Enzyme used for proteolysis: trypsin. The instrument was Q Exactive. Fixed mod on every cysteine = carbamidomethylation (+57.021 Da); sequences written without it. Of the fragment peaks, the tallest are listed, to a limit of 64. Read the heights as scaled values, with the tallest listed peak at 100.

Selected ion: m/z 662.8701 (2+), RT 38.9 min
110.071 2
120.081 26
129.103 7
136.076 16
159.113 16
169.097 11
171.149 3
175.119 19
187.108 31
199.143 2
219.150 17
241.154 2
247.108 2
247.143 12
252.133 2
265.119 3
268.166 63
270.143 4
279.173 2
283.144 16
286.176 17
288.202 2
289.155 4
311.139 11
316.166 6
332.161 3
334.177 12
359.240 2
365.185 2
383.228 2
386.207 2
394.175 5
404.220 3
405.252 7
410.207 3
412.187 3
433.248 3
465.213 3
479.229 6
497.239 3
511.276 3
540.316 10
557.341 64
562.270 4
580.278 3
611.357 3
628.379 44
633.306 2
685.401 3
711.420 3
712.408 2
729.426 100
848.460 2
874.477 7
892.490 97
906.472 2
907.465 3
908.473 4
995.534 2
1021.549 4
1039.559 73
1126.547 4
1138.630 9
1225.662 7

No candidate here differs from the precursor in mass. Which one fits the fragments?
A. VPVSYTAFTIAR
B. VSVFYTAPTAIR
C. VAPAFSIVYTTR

B, sequence VSVFYTAPTAIR. The b and y ions that match come to 4 for A, 13 for B and 3 for C.

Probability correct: 99%
Fragment matches:
* 120.081 = imm(F)
* 136.076 = imm(Y)
* 159.113 = a(2)
* 169.097 = b(2)-H2O
* 175.119 = y(1)
* 187.108 = b(2)
* 219.150 = int VF-CO
* 247.108 = int YT-H2O
* 247.143 = int VF
* 252.133 = int TAP-H2O
* 265.119 = int YT
* 268.166 = b(3)-H2O
* 270.143 = int TAP
* 283.144 = int FY-CO
* 286.176 = b(3)
* 288.202 = y(2)
* 311.139 = int FY
* 316.166 = int SVF-H2O
* 334.177 = int SVF
* 359.240 = y(3)
* 383.228 = int PTAI
* 394.175 = int FYT-H2O
* 405.252 = a(4)
* 410.207 = int VFY
* 412.187 = int FYT
* 433.248 = b(4)
* 497.239 = int SVFY
* 511.276 = y(9)-H2O²⁺
* 540.316 = y(5)-NH3
* 557.341 = y(5)
* 611.357 = y(6)-NH3
* 628.379 = y(6)
* 711.420 = y(7)-H2O
* 729.426 = y(7)
* 874.477 = y(8)-H2O
* 892.490 = y(8)
* 1021.549 = y(9)-H2O
* 1039.559 = y(9)
* 1138.630 = y(10)
* 1225.662 = y(11)